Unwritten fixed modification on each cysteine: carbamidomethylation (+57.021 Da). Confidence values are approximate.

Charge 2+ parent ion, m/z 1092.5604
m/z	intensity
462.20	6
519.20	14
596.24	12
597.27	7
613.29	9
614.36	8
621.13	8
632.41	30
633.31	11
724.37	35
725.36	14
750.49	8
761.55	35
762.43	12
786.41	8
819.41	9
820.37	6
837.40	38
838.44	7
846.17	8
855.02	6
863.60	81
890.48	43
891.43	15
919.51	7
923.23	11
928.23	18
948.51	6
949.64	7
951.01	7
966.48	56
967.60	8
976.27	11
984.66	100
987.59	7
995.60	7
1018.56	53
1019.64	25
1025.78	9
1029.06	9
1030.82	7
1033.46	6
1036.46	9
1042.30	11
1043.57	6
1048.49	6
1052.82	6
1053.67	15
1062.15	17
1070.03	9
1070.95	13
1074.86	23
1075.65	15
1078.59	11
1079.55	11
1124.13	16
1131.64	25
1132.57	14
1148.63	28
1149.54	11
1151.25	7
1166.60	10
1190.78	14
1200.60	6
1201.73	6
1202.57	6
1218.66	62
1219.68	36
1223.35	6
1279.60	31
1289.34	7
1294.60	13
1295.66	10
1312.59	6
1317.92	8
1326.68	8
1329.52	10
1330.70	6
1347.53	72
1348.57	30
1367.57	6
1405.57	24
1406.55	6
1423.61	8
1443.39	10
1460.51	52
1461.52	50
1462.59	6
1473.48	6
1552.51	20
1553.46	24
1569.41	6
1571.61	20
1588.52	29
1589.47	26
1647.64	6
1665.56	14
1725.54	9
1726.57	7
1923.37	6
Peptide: TDLEHQIESLKEELGSLSR 99%
Modifications: none; Molecular formula: C92H154N26O35; Explained intensity: 56%; Bonds covered: 15 of 18; Neutral mass: 2183.106 Da; Residues whose order the peaks leave open: S16-R19
Peaks accounted for: 462.20 [y4+] | 519.20 [y5+] | 596.24 [b5+] | 597.27 [b5+ M+1] | 632.41 [y6+] | 633.31 [y6+ M+1] | 724.37 [b6+] | 725.36 [b6+ M+1] | 761.55 [y7+] | 762.43 [y7+ M+1] | 819.41 [b7-H2O+] | 837.40 [b7+] | 838.44 [b7+ M+1] | 863.60 [y15++] | 890.48 [y8+] | 891.43 [y8+ M+1] | 928.23 [y16++] | 948.51 [b8-H2O+] | 966.48 [b8+] | 967.60 [b8+ M+1] | 984.66 [y17++] | 1018.56 [y9+] | 1019.64 [y9+ M+1] | 1036.46 [b9-NH3+] | 1042.30 [y18++] | 1131.64 [y10+] | 1132.57 [y10+ M+1] | 1148.63 [b10-H2O+] | 1166.60 [b10+] | 1200.60 [y11-H2O+] | 1218.66 [y11+] | 1219.68 [y11+ M+1] | 1294.60 [b11+] | 1295.66 [b11+ M+1] | 1347.53 [y12+] | 1348.57 [y12+ M+1] | 1423.61 [b12+]

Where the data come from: The sample comes from Rattus norvegicus. Retina proteins trypsin-digested, C18 cleanup; nanoLC (bioZen Peptide XB-C18, 15 cm, 100 min gradient) on LTQ Orbitrap Velos Pro, data-dependent acquisition, Orbitrap MS1 at 60,000, ion-trap CID MS/MS; label-free spectral counting. The protease here was trypsin. Data were collected on LTQ Orbitrap Velos. Fragment masses are of low resolution, good to about 0.5 m/z.